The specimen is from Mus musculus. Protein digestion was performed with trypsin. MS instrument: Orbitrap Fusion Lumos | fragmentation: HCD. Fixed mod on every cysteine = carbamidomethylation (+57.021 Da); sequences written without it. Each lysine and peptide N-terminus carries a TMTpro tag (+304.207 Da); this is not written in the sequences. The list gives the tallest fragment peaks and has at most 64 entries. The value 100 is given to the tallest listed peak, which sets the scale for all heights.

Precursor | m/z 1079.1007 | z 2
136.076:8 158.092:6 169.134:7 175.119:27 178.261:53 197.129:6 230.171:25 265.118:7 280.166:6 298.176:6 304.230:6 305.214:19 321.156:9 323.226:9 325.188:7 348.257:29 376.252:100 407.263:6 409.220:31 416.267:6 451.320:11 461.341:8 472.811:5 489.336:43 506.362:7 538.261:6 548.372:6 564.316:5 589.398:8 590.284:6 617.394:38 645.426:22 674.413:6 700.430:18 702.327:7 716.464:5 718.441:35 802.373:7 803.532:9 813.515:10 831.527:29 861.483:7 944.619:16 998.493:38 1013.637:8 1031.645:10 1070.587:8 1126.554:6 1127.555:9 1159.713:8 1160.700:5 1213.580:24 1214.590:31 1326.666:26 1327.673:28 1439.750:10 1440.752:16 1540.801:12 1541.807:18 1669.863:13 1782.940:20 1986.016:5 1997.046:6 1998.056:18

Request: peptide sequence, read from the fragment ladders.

Taking the precursor at m/z 1079.1007 with its charge of 2+, we get a neutral mass of 2156.187 Da.

Beginning at water plus a proton (19.018), read the y ions from the C-terminus:
y1 175.119: +156.101 = R
y3 409.220: +234.101 = a mass that would fit A + Y, or F + S, or H + P
y4 538.261: +129.041 = E
y6 802.373: +264.112 = a mass that would fit T + Y
y8 998.493: +196.120 = a mass that would fit P + V
y9 1126.554: +128.061 = Q
y10 1213.580: +87.026 = S
y11 1326.666: +113.086 = L/I
y12 1439.750: +113.084 = L/I
y13 1540.801: +101.051 = T
Last y ion to whole peptide (MH+): 616.39 = a gap consistent with R + R, after taking off the terminal +304.21

b series read N-terminus first; origin at a proton (1.007):
b1 376.252: +375.245 = A with the terminal +304.21
b2 489.336: +113.084 = L/I
b3 617.394: +128.058 = Q
b4 718.441: +101.047 = T
b5 831.527: +113.086 = L/I
b6 944.619: +113.092 = L/I
b7 1031.645: +87.026 = S

These steps get as far as ALQTLLSQ[gap 196.120][gap 264.112]E[gap 234.101]R, leaving the gaps open. Each L may be isoleucine.

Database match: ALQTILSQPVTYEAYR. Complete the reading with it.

- PV: calculated 196.121, observed 196.120
- TY: calculated 264.111, observed 264.112
- AY: calculated 234.100, observed 234.101
The peptide's calculated mass is 2156.180 Da.

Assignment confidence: 0.99
Annotation:
mz,ion
136.076,immonium Y
158.092,y1-NH3
169.134,int(PV-CO)
175.119,y1
197.129,int(PV)
265.118,int(TY)
280.166,int(PVT-H2O)
298.176,int(PVT)
305.214,tag ion
321.156,y2-NH3
325.188,int(QPV)
348.257,a1
376.252,b1
409.220,y3
461.341,a2
489.336,b2
538.261,y4
589.398,a3
590.284,int(PVTYE)
617.394,b3
700.430,b4-H2O
718.441,b4
802.373,y6
803.532,a5
813.515,b5-H2O
831.527,b5
944.619,b6
998.493,y8
1013.637,b7-H2O
1031.645,b7
1070.587,prec-NH3 2+
1126.554,y9
1213.580,y10
1214.590,y10 13C
1326.666,y11
1327.673,y11 13C
1439.750,y12
1440.752,y12 13C
1540.801,y13
1541.807,y13 13C